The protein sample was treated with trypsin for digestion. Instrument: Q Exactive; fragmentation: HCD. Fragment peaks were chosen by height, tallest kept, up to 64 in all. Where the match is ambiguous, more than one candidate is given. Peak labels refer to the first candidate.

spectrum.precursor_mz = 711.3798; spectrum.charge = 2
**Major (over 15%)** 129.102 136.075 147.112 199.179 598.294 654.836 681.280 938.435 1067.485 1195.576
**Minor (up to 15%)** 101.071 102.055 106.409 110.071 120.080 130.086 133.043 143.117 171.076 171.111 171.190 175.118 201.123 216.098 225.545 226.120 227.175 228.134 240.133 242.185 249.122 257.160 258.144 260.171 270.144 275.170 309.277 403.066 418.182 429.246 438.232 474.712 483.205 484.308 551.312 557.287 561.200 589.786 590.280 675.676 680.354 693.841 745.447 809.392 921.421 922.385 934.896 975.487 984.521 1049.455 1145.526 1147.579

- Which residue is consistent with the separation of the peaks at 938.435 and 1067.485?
  A residue mass of 129.043, that of glutamate (E), matches the observed gap of 129.050.

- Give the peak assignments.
  101.071 -> Q immonium; 102.055 -> E immonium; 129.102 -> y1-H2O; 130.086 -> y1-NH3; 136.075 -> Y immonium; 147.112 -> y1; 199.179 -> a2; 227.175 -> b2; 242.185 -> int. LK; 257.160 -> y2-H2O; 258.144 -> y2-NH3; 275.170 -> y2; 438.232 -> y3; 484.308 -> b4; 551.312 -> y4; 589.786 -> y9-NH3^2; 598.294 -> y9^2; 654.836 -> y10^2; 680.354 -> y5; 809.392 -> y6; 921.421 -> y7-NH3; 938.435 -> y7; 984.521 -> b8; 1049.455 -> y8-H2O; 1067.485 -> y8; 1147.579 -> b9; 1195.576 -> y9

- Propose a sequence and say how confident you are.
  1. ILKEEQ[Deamidated]ELYQK: 0.99

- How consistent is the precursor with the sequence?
  The theoretical m/z is 711.3798, which gives an error of +0.1 ppm.

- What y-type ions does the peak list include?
  y1, y2, y3, y4, y5, y6, y7, y8, y9 and y10.

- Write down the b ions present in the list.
  b2, b4, b8 and b9.